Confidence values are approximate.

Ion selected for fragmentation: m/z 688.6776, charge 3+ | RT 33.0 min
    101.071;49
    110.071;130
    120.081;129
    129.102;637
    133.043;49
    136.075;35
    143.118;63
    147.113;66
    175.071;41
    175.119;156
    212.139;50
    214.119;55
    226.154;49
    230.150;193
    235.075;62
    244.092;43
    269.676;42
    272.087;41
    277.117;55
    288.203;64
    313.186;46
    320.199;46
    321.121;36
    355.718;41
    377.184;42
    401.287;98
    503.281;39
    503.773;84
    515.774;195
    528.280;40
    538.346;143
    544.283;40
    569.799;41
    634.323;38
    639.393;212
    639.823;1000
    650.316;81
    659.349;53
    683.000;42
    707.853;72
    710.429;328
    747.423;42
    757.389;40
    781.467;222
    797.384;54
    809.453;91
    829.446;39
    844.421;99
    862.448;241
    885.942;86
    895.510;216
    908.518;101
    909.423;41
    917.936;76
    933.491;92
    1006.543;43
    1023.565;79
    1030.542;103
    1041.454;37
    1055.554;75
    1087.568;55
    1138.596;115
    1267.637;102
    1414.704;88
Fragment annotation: 101.07 = imm(Q), 110.07 = imm(H), 120.08 = imm(F), 175.07 = internal SS, 175.12 = y1, 212.14 = b2-H2O, 230.15 = b2, 235.08 = internal M(+15.99)S, 244.09 = internal DQ, 269.68 = y4++, 277.12 = internal FE, 288.20 = y2, 313.19 = b3-CH4SO, 320.20 = y5++, 355.72 = y6++, 377.18 = b3, 401.29 = y3, 503.28 = y9-H2O++, 503.77 = y9-NH3++, 538.35 = y4, 569.80 = y10++, 634.32 = y11++, 639.39 = y5, 650.32 = b6, 683.00 = p-NH3+++, 707.85 = y12++, 710.43 = y6, 757.39 = y13++, 781.47 = y7, 797.38 = b7, 844.42 = y15++, 885.94 = y16-CH4SO++, 895.51 = y8, 909.42 = y16-NH3++, 917.94 = y16++, 1006.54 = y9-NH3, 1023.57 = y9, 1041.45 = b9, 1138.60 = y10, 1267.64 = y11, 1414.70 = y12
Peptide: TKM(+15.99)SSVFEDQNAATHLIR (high)
Mods: oxidation on M3
Chemical formula: C87H142N26O30S
Monoisotopic mass: 2063.0106 Da
Precursor error: +0.2 ppm
Matched intensity: 53%
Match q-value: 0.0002
Protein's organism: Homo sapiens
Precursor neutral mass: 2063.011 Da

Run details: The analysed material came from Homo sapiens. For digestion, trypsin was used. Fragment spectra were generated by HCD and measured on Q Exactive.